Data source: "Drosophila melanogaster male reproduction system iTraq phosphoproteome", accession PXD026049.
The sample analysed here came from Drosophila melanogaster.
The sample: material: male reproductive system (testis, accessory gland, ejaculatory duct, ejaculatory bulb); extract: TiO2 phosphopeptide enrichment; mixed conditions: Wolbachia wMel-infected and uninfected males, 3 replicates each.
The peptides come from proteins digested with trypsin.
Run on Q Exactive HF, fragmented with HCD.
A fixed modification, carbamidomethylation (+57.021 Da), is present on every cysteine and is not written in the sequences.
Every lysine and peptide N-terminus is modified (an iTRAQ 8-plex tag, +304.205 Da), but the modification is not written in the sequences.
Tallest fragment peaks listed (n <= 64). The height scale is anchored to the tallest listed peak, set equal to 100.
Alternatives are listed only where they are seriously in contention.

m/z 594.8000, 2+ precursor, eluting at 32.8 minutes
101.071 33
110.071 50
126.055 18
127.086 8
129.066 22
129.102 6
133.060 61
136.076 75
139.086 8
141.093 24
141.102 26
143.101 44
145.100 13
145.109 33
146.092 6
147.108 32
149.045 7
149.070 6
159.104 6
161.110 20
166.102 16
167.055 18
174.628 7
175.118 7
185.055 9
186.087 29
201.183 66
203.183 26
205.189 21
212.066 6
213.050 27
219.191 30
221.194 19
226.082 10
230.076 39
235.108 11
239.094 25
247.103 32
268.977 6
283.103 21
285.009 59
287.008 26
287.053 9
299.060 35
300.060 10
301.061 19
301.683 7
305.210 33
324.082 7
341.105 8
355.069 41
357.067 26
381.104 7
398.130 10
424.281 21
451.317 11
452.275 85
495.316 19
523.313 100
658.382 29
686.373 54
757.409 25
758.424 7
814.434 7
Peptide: FAYAGQNN (99%)
Modified residues: only the fixed ones; Calculated mass: 1187.5878 Da; Precursor error: -2.0 ppm; Peptide ends: one end was not made by the enzyme; Residues whose order the peaks leave open: none
Peak assignments: immonium Q 101.071; y1 133.060; immonium Y 136.076; y2-NH3 230.076; y2 247.103; intact tag 305.210; a1 424.281; b1 452.275; a2 495.316; b2 523.313; a3 658.382; b3 686.373; b4 757.409; b5 814.434